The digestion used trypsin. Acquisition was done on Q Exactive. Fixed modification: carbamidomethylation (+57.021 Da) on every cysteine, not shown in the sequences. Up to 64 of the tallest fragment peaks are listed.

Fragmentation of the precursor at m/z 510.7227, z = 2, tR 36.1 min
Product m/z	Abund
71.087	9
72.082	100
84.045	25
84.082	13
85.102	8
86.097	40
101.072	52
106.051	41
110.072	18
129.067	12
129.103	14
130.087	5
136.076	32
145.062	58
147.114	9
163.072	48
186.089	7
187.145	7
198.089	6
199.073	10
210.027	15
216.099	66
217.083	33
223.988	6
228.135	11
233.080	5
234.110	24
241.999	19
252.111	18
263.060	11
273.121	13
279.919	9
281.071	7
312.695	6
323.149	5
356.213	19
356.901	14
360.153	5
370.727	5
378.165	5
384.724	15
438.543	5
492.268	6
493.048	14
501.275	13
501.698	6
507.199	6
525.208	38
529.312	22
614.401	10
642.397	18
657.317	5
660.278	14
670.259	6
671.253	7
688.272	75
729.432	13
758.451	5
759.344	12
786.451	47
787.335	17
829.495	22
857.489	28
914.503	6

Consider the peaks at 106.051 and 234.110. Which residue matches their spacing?
Observed 128.059, residue mass 128.059, matched to glutamine (Q).

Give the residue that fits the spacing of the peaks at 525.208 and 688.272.
For a gap of 163.064, the match is tyrosine (Y), with residue mass 163.063.

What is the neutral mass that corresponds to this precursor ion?
Taking the proton mass 1.00728 off the m/z and then multiplying by 2 gives 1019.431 Da.

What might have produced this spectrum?
- HNASDYVQS (99%)

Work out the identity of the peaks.
72.082 is imm(V), 688.272 is b6, 216.099 is y2-H2O, 101.072 is imm(Q), 106.051 is y1, 525.208 is b5, 217.083 is y2-NH3, 136.076 is imm(Y), 84.045 is imm(Q-NH3), 234.110 is y2, 252.111 is b2, 110.072 is imm(H), 787.335 is b7, 660.278 is a6, 273.121 is internal NAS, 759.344 is a7, 671.253 is b6-NH3, 507.199 is b5-H2O, 670.259 is b6-H2O, 323.149 is b3
Apparently also in the isolation window: RAVTTLSGAGS, charge 2, m/z 510.28; its peaks: 163.072 is y2, 378.165 is y5, 529.312 is b5, 642.397 is b6, 729.432 is b7, 786.451 is b8, 857.489 is b9